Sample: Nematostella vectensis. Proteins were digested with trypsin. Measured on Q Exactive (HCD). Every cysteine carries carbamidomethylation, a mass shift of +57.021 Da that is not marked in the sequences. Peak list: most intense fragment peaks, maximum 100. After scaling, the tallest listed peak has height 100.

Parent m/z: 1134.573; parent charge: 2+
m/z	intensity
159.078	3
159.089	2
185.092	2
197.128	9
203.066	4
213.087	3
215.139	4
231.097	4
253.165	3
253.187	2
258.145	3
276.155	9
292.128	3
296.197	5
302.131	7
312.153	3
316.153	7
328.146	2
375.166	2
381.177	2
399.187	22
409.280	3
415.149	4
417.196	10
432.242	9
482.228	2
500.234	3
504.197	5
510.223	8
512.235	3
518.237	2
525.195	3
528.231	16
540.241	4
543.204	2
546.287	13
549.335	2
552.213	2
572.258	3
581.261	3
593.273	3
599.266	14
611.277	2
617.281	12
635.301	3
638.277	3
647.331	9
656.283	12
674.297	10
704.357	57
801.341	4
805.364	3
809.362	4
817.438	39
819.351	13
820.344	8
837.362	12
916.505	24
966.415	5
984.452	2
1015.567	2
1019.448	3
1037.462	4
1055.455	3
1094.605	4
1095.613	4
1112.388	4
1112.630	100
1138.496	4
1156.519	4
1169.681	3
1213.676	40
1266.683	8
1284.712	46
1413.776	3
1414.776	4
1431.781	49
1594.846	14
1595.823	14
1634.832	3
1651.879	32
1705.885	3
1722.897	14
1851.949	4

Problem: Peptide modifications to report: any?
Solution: Modifications to report: none.

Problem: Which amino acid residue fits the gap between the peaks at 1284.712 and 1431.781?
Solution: The gap equals 147.069 and corresponds to phenylalanine (F), which has a residue mass of 147.068.

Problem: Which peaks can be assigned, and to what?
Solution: y11 = 1112.630, y7 = 704.357, y14 = 1431.781, y13 = 1284.712, y12 = 1213.676, y8 = 817.438, y16 = 1651.879, y9 = 916.505, b4-H2O = 399.187, b5-H2O = 528.231, y15 = 1594.846, y17 = 1722.897, b6-H2O = 599.266, b8-H2O = 819.351, y5 = 546.287, b8 = 837.362, b7-H2O = 656.283, b6 = 617.281, b4 = 417.196, b7 = 674.297, y4 = 432.242, y2 = 276.155, internal PV = 197.128, y6 = 647.331, b3 = 316.153, b9-H2O = 966.415, internal PVV = 296.197, y14-H2O isotope = 1414.776, internal LT = 215.139, b10-H2O = 1037.462, y11-NH3 = 1095.613, a8 = 809.362, b2 = 203.066, b11-H2O = 1138.496, internal TE = 231.097, y11-H2O = 1094.605, y18 = 1851.949, b11 = 1156.519, y16-NH3 = 1634.832, b10 = 1055.455, y14-H2O = 1413.776, y2-H2O = 258.145, internal TE-H2O = 213.087, y17-NH3 = 1705.885, internal PVVL = 409.280, internal AGY = 292.128, internal GT = 159.078, y10 = 1015.567

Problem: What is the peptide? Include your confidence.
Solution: SDLTEAGYFATPVVLGTNGVEK (near certain)

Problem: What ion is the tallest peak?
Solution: m/z: 1112.630 | Ion: y11 | Description: the last 11 residues (PVVLGTNGVEK), charge 1+

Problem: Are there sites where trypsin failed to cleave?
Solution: No missed cleavages.

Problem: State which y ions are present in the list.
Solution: y2, y4, y5, y6, y7, y8, y9, y10, y11, y12, y13, y14, y15, y16, y17 and y18.